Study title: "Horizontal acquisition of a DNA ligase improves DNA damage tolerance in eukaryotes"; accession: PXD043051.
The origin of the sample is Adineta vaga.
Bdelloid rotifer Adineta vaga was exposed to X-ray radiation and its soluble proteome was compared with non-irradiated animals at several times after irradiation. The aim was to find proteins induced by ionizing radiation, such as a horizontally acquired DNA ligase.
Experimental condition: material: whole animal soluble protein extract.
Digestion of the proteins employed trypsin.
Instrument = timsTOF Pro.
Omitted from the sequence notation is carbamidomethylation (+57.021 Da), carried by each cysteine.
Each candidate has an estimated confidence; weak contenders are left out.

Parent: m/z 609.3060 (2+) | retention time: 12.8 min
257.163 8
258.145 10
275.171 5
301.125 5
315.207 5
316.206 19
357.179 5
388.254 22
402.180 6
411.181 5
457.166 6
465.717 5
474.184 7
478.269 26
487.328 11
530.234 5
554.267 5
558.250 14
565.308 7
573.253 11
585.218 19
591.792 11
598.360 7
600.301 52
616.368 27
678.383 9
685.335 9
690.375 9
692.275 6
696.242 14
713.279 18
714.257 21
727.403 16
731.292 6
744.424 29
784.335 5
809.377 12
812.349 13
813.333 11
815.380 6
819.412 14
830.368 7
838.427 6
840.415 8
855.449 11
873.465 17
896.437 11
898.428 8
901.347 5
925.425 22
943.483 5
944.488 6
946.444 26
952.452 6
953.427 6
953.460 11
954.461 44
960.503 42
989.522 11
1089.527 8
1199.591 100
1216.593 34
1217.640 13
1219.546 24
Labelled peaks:
mz,ion
257.16,y2-H2O
258.15,y2-NH3
275.17,y2
357.18,int. QEV
388.25,y3
457.17,b4-NH3
474.18,b4
487.33,y4
585.22,b5-NH3
598.36,y5-H2O
600.30,precursor-H2O++
616.37,y5
713.28,b6-H2O
714.26,b6-NH3
727.40,y6-NH3
731.29,b6
744.42,y6
812.35,b7-H2O
813.33,b7-NH3
830.37,b7
855.45,y7-H2O
873.47,y7
925.43,b8-H2O
943.48,y8-NH3
944.49,y8-NH3 13C
960.50,y8
1089.53,y9
What it could be:
1. QESEQEVIQK: 99%
PTMs: none | Calculated monoisotopic mass: 1216.5935 Da | Explained intensity: 44% | Cleavages seen: 8 of 9 | Stretches of unproven order: Q9-K10